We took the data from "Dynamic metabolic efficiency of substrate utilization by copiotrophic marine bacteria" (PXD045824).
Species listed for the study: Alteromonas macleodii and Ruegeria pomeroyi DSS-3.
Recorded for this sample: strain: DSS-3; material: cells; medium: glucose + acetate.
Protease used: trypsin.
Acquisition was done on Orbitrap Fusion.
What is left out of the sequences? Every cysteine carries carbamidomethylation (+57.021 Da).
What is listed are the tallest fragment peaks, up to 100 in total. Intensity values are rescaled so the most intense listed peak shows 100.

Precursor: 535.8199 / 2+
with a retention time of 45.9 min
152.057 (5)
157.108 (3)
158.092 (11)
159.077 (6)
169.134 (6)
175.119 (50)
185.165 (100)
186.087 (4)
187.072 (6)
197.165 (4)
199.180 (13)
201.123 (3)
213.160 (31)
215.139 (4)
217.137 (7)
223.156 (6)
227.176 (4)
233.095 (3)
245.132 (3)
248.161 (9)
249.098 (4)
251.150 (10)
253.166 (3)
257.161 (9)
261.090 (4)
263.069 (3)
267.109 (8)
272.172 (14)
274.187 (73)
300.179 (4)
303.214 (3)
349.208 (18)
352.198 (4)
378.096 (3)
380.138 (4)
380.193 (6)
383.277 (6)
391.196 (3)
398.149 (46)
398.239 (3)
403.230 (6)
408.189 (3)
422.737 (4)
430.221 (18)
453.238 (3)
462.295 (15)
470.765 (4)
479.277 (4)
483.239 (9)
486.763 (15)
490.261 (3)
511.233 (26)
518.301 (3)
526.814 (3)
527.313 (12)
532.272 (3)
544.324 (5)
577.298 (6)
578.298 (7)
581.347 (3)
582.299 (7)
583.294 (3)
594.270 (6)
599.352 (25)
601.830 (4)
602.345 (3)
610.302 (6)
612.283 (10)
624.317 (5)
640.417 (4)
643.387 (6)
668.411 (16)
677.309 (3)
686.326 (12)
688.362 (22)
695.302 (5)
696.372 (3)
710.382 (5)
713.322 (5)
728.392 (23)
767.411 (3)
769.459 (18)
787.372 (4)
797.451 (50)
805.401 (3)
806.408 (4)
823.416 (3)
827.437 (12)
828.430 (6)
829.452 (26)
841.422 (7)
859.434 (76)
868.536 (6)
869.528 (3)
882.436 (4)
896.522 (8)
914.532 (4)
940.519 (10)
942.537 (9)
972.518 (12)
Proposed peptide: ILRGVEEVR
Estimated confidence: 0.99
Other contenders: none
Mods: none; Precursor mass error: +0.8 ppm; Bonds covered: 7 of 8; Taxon: Ruegeria pomeroyi
Assignments: y2 at 274.19 | b7 at 797.45 | y1 at 175.12 | y6 at 688.36 | a7 at 769.46 | b6 at 668.41 | a2 at 199.18 | y7-NH3 at 827.44 | y1-NH3 at 158.09 | y8-NH3 at 940.52 | y2-NH3 at 257.16 | b8 at 896.52 | b3 at 383.28 | y3 at 403.23 | a6 at 640.42 | y8^2 at 479.28 | b2 at 227.18 | y8-NH3^2 at 470.77 | y7^2 at 422.74 | y4 at 532.27 | y1-H2O at 157.11 | precursor-H2O^2 at 526.81
Likely co-fragmented peptide: VIMEHITTK (2+, m/z 536.30): b2 at 213.16 | y2 at 248.16 | y3 at 349.21 | y4 at 462.30 | y5 at 599.35 | b5 at 610.30 | y6 at 728.39 | y7 at 859.43 | y8 at 972.52